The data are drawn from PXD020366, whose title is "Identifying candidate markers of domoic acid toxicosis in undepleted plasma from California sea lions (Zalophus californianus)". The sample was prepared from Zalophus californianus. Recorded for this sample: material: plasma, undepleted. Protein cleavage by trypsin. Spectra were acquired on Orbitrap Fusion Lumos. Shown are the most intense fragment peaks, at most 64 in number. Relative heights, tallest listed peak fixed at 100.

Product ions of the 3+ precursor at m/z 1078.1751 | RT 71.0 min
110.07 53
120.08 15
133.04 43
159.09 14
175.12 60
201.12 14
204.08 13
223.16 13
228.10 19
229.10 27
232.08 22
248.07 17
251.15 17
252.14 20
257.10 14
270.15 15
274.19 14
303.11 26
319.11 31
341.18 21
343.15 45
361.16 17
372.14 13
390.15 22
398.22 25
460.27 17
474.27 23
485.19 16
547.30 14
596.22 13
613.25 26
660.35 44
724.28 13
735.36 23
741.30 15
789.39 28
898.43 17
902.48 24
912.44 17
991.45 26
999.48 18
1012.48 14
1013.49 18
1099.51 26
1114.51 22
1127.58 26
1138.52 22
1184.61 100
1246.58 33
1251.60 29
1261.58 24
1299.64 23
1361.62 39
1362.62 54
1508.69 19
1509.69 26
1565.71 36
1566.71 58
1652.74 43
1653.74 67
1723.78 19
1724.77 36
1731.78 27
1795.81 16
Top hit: C[Pyro-carbamidomethyl]LNNQQLHFLHIGSC[Carbamidomethyl]QDGPQLEWGLER (likely)
Assigned peaks: Imm-H (110.07) | Imm-F (120.08) | Imm-C(cam) (133.04) | Imm-W (159.09) | y1 (175.12) | LH-CO internal (223.16) | a2 (229.10) | SC[Carbamidomethyl] internal (248.07) | LH internal (251.15) | b2 (257.10) | a3 (343.15) | LHF internal (398.22) | y4 (474.27) | b4 (485.19) | b5-NH3 (596.22) | b5 (613.25) | y5 (660.35) | b6-NH3 (724.28) | b6 (741.30) | y6 (789.39) | y7 (902.48) | b8 (991.45) | y9 (1127.58) | b9 (1138.52) | y10 (1184.61) | b10 (1251.60) | y11 (1299.64) | y15 (1731.78)